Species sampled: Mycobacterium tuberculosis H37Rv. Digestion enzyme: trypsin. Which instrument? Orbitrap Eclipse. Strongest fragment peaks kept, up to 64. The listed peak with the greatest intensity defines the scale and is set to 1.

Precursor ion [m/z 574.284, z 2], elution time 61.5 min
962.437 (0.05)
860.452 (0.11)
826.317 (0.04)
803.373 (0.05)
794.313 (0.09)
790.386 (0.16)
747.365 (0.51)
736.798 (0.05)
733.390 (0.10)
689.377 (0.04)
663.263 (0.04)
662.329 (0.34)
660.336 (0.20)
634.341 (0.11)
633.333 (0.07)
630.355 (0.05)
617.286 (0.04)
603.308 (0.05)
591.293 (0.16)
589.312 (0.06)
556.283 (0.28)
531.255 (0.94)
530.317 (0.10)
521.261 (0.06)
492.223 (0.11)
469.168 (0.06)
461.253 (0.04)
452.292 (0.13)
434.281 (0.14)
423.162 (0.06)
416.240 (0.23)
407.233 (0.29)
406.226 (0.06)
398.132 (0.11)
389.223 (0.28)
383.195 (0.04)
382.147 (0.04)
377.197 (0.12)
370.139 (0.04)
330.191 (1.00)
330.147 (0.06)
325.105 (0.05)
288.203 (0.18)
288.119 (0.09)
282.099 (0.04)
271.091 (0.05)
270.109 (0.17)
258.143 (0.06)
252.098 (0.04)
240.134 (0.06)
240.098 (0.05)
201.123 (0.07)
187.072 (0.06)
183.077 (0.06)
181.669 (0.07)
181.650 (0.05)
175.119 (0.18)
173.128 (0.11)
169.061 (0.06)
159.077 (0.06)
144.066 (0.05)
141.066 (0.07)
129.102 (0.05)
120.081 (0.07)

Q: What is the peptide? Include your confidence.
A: (+42.01)-TGSISGEADLR (0.99)

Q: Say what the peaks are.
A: 747.365 = y7+, 660.336 = y6+, 175.119 = y1+, 288.203 = y2+, 270.109 = b3-H2O+, 860.452 = y8+, 288.119 = b3+, 183.077 = b2-H2O+, 144.066 = b1+, 603.308 = y5+, 383.195 = b4-H2O+
Apparently also in the isolation window: EGGDGAAVDAMR [z=2] - 187.072 = b2+, 377.197 = y3+, 492.223 = y4+, 591.293 = y5+, 662.329 = y6+, 790.386 = y8+, 962.437 = y10+